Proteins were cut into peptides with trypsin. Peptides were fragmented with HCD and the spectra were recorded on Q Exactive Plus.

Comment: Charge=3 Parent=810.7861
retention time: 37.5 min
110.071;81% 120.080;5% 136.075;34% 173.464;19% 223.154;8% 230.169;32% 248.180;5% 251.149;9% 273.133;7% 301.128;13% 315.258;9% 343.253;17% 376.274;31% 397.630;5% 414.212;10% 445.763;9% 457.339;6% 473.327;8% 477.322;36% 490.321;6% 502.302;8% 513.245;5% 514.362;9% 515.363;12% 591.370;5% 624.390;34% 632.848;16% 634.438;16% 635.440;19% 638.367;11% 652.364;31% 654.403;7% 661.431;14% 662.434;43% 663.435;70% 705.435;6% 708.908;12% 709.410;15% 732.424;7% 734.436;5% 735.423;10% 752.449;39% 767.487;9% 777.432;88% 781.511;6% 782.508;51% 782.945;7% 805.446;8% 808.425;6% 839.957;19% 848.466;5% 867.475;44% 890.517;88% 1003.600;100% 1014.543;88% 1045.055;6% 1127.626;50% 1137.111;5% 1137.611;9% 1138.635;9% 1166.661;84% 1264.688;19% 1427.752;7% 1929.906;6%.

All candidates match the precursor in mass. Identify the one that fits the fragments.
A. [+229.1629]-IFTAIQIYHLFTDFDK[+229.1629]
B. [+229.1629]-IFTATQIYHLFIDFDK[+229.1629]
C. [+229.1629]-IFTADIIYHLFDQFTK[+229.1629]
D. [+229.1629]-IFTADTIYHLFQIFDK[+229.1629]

Best fit: C
Matching the b and y ions to the spectrum gives 5 for A, 7 for B, 20 for C and 6 for D.

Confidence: secure
Peak identities:
  1003.600 b7
  777.432 b5
  1014.543 y6
  890.517 b6
  1166.661 b8
  110.071 imm H
  1127.626 y7
  867.475 y5
  752.449 y4
  477.322 y2
  136.075 imm Y
  624.390 y3
  230.169 intact tag
  376.274 y1
  652.364 b9²⁺
  1264.688 y8
  839.957 b12²⁺
  343.253 b1
  632.848 y8²⁺
  709.410 b10²⁺+i
  301.128 int(YH)
  708.908 b10²⁺
  414.212 int(IYH)
  735.423 y4-NH3
  251.149 int(HL)
  315.258 a1
  223.154 int(HL-CO)
  273.133 int(YH-CO)
  1427.752 y9
  490.321 b2
  591.370 b3
  120.080 imm F
  513.245 int(HLFD)
  734.436 y4-H2O